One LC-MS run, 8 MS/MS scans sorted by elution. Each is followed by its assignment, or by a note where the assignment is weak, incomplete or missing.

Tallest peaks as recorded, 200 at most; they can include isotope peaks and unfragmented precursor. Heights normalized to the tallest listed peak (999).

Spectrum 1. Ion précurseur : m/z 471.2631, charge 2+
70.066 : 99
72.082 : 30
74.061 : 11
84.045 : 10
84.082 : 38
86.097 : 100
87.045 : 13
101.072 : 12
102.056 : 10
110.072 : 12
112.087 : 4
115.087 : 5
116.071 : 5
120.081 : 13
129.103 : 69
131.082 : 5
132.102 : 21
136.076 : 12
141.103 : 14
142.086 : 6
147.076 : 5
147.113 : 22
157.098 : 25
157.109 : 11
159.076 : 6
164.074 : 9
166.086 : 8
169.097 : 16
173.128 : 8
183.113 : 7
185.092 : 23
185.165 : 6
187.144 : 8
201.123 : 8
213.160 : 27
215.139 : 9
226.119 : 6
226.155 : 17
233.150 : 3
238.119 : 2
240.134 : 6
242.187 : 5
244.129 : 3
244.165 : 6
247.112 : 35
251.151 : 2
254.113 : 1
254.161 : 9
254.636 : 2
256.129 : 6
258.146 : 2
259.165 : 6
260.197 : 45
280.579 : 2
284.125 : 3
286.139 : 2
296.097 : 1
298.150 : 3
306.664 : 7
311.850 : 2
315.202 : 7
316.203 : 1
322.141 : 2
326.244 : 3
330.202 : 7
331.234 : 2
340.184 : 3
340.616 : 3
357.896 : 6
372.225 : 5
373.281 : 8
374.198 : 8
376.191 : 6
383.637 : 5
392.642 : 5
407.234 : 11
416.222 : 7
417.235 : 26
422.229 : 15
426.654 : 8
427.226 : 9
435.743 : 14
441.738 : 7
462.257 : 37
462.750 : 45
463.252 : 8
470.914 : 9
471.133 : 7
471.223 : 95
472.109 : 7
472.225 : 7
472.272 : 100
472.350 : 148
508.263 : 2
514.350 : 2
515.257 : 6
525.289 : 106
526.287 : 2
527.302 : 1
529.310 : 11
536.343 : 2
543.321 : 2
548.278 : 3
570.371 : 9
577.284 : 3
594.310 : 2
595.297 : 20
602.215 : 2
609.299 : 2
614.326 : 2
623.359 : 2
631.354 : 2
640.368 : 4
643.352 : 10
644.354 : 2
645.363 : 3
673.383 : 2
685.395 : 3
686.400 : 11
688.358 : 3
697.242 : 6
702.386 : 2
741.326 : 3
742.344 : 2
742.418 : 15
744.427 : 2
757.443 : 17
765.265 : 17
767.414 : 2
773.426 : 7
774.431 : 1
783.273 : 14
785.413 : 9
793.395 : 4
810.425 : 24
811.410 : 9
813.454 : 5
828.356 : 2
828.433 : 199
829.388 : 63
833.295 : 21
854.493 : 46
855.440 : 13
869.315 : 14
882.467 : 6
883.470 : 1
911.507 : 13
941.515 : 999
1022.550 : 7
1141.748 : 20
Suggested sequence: no peptide assigned
Observed mass: 940.512 Da

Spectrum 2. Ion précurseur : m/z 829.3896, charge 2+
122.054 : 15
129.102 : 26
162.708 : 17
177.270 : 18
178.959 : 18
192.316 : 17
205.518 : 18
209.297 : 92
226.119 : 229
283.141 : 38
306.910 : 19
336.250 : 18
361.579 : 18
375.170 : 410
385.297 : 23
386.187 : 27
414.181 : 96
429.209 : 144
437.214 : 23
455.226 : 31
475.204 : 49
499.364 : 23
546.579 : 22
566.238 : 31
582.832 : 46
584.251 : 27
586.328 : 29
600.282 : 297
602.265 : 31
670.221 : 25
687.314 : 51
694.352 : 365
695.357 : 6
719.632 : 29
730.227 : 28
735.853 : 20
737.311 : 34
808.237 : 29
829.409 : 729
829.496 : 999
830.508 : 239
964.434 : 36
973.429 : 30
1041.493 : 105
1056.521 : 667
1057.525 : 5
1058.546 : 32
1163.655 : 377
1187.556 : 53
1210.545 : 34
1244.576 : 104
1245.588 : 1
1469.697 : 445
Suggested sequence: TSPQGMPQHPPAPQGQ
ID confidence: probable, 90%
Molecular formula: C70H108N22O23S | Calculated mass: 1656.7678 Da | Observed mass: 1656.765 Da | Order not fixed by the main ion series: T1-S2, P3-Q4, P7-H9, P10-A12, P13-Q16
Fragment matches: 226.119 PQ internal, 283.141 PQG internal, 414.181 PQGM internal, 429.209 y4, 584.251 b6-H2O, 602.265 b6, 694.352 y7, 695.357 y7 M+1, 964.434 b9, 1056.521 y10, 1057.525 y10 M+1, 1187.556 y11, 1244.576 y12, 1245.588 y12 M+1, 1469.697 y14

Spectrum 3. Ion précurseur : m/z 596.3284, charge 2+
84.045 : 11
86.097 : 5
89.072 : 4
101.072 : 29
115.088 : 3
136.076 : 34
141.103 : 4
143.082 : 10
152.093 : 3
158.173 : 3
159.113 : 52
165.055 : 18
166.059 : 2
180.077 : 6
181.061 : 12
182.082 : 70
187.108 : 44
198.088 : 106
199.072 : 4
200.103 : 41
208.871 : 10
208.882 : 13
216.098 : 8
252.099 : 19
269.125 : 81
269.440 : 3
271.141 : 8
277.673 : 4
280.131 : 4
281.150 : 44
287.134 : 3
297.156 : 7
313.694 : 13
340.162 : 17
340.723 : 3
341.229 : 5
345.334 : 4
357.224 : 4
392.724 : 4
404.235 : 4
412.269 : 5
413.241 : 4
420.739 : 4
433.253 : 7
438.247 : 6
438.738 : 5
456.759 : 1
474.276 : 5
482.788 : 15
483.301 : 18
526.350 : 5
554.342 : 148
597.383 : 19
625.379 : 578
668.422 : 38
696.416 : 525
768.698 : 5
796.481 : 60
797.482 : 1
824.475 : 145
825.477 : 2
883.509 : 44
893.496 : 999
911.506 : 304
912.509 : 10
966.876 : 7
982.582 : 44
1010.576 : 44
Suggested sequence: none found
Observed mass: 1190.642 Da

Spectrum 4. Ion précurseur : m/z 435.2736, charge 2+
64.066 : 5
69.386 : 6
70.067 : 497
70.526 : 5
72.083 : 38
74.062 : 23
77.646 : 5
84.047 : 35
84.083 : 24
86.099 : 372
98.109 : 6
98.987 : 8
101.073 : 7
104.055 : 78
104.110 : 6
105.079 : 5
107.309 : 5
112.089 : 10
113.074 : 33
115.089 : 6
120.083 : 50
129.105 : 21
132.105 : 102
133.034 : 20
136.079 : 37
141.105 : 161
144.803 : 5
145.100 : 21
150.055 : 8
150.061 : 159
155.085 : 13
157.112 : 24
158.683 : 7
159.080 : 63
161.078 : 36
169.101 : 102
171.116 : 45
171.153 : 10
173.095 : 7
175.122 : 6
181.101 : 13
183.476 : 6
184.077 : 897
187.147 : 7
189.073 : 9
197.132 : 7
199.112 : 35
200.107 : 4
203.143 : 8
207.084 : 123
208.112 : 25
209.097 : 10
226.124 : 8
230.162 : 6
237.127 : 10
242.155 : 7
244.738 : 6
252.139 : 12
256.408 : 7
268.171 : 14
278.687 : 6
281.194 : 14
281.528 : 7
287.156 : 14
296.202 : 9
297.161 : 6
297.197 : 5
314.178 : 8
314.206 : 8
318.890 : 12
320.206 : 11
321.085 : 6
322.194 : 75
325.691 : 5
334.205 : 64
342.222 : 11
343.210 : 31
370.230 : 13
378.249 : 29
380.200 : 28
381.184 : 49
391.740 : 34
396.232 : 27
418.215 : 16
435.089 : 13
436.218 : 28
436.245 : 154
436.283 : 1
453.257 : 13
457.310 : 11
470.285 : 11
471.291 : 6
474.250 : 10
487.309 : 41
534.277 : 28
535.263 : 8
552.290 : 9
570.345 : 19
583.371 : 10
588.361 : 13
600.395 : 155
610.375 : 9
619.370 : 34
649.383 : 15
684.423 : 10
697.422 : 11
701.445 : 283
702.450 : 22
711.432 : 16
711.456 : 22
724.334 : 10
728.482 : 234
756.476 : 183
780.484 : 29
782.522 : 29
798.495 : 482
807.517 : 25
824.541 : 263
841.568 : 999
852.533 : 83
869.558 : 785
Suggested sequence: no confident match
Observed mass: 868.533 Da

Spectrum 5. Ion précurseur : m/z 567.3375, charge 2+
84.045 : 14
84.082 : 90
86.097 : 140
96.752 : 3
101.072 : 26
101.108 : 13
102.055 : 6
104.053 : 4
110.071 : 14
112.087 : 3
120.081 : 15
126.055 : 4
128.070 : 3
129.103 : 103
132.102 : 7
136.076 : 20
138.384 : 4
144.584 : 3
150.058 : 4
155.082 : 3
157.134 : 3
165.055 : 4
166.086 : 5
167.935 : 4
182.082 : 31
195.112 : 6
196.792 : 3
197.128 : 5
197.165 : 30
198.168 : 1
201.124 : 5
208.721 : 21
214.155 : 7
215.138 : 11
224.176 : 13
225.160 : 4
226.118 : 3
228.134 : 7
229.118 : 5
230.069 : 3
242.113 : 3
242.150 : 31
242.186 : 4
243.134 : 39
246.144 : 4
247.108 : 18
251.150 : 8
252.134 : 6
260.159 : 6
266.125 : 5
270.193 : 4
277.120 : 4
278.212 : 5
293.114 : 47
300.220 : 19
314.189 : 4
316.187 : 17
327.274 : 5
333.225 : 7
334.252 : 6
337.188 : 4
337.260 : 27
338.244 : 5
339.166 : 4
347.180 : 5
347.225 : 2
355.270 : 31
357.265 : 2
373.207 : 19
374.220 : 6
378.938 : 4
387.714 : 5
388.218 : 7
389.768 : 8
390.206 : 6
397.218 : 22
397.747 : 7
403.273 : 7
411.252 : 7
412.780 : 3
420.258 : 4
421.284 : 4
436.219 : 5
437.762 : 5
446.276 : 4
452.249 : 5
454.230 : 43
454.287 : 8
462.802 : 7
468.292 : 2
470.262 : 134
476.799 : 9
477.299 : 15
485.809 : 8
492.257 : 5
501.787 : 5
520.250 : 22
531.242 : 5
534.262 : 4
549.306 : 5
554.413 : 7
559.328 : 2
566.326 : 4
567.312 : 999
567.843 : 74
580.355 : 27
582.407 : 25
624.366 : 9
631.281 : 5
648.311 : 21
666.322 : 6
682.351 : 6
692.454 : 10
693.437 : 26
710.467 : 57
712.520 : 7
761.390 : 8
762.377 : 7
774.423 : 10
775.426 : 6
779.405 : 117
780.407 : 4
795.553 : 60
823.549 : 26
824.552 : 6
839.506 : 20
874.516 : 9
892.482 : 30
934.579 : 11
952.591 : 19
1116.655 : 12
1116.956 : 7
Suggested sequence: KLLPGDIHQI
ID confidence: secure, 98%
Molecular formula: C52H88N14O14 | Calculated mass: 1132.6604 Da | Observed mass: 1132.660 Da | Order not fixed by the main ion series: K1-L2, G5-D6
Fragment matches: 84.045 immonium Q-NH3, 84.082 immonium K-NH3, 86.097 immonium L/I, 101.072 immonium Q, 101.108 a1, 110.071 immonium H, 132.102 y1, 224.176 b2-H2O, 225.160 b2-NH3, 242.150 y2-H2O, 242.186 b2, 243.134 y2-NH3, 260.159 y2, 327.274 a3, 337.260 b3-H2O, 338.244 b3-NH3, 355.270 b3, 390.206 y7^2, 397.218 y3, 437.762 b8^2, 501.787 b9^2, 520.250 PGDIH internal, 624.366 b6, 648.311 PGDIHQ internal, 682.351 y6, 761.390 y7-H2O, 762.377 y7-NH3, 779.405 y7, 780.407 y7 M+1, 874.516 b8, 892.482 y8

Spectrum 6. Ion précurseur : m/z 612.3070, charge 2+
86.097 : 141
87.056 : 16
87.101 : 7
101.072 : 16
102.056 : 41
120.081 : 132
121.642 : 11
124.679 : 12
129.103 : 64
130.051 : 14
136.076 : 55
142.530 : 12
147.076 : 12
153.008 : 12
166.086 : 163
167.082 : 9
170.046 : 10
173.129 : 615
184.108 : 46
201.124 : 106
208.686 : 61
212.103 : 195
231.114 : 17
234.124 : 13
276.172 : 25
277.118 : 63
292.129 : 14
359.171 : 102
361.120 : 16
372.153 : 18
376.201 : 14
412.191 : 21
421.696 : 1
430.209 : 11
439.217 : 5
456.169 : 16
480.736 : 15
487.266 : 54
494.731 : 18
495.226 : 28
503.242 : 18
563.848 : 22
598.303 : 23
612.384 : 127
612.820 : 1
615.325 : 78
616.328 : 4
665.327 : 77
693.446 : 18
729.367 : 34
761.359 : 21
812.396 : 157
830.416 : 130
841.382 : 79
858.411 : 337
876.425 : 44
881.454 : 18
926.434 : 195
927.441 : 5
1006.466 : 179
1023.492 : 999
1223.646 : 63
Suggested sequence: not identified
Observed mass: 1222.599 Da

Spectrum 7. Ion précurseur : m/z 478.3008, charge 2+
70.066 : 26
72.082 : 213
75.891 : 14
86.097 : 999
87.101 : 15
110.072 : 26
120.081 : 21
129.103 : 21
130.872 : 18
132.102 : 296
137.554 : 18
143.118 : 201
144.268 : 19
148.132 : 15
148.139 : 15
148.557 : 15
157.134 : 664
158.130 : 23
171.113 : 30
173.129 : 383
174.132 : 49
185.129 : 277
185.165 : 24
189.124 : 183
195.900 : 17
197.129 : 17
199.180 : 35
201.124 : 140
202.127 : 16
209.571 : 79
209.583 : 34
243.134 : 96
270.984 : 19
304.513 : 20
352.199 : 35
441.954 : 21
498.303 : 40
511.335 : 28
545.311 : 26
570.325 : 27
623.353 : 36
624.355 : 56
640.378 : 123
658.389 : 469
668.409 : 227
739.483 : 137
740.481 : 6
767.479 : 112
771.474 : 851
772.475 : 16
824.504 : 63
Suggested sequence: LALLWAVGL
ID confidence: uncertain, 50%
Alternatives: ALLGELARL - outside chance, 25%; ALLGRLAEL - outside chance, 10%; LALIEQRI - outside chance, 5%
The evidence is split between these peptides.
Observed mass: 954.587 Da
Fragment matches (first sequence): 72.082 immonium V, 86.097 immonium L/I, 87.101 immonium L/I M+1, 132.102 y1, 157.134 a2, 171.113 y2-H2O, 185.129 b2, 189.124 y2, 545.311 y5, 658.389 y6, 668.409 b6, 739.483 a7, 740.481 a7 M+1, 767.479 b7, 771.474 y7, 772.475 y7 M+1, 824.504 b8

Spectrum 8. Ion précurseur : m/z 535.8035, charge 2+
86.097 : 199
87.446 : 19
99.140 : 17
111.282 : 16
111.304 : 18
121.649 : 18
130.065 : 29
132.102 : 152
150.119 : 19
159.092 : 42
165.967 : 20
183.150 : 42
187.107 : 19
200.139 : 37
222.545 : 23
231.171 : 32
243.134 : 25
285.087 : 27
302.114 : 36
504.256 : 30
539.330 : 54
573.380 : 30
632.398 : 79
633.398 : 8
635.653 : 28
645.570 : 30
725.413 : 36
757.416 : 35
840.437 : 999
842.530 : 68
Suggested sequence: RPVSVWDVL
ID confidence: probable, 85%
Alternatives: none of these - outside chance, 15%
Molecular formula: C50H79N13O13 | Calculated mass: 1069.5920 Da | Observed mass: 1069.592 Da | Order not fixed by the main ion series: R1-V5
Fragment matches: 86.097 immonium L/I, 132.102 y1, 159.092 immonium W, 187.107 VS internal, 231.171 y2, 302.114 WD internal, 539.330 b5, 725.413 b6, 840.437 b7

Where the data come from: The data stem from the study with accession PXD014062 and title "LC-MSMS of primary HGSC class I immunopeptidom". Biological source: Homo sapiens. Sample conditions: material: ovarian tumor tissue; clinical group: high-grade serous ovarian carcinoma; extract: MHC class I immunoprecipitated peptides (W6/32). Protease: none. Acquired on Q Exactive HF.